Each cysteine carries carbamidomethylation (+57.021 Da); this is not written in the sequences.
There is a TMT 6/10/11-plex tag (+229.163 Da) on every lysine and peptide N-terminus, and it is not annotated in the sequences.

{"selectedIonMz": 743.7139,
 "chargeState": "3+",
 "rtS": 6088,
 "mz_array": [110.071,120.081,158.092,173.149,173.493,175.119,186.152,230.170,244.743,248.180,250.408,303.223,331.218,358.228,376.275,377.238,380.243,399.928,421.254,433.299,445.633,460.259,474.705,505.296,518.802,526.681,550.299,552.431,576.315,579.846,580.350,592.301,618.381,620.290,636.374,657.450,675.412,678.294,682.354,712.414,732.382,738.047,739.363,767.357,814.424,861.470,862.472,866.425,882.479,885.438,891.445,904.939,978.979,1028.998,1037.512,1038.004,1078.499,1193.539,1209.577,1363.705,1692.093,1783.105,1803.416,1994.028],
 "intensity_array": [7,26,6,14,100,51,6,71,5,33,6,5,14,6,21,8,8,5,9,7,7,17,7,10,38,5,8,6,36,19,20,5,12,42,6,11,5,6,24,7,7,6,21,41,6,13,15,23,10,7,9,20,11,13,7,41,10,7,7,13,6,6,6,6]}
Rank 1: TECFVPDDKEEFVR
Certainty: 99%
Alternatives: none
Mods: only the fixed ones
Monoisotopic mass: 2228.1189 Da
Mass error: +0.4 ppm
Share of listed intensity explained: 48%
Precursor neutral mass: 2228.120 Da
Stretches of unproven order: P6-D7, K9-E10, F12-V13
Peak annotations:
- 175.119: y1
- 421.254: y3
- 550.299: y4
- 518.802: y6(2+)
- 576.315: y7(2+)
- 1363.705: y9
- 682.354: y9(2+)
- 885.438: y12(2+)
- 331.218: b1
- 460.259: b2
- 620.290: b3
- 767.357: b4
- 866.425: b5
- 1078.499: b7
- 1193.539: b8
- 904.939: b11(2+)
- 158.092: y1-17
- 303.223: a1
- 739.363: a4
- 120.081: Imm-F
- 230.170: cleaved tag

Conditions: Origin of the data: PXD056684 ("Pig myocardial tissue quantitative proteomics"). The sample was sourced from Sus scrofa domesticus. Sample conditions: strain: Large White; material: myocardial tissue. Protein cleavage by trypsin. Fragmentation was carried out by HCD, with Orbitrap Fusion as the instrument.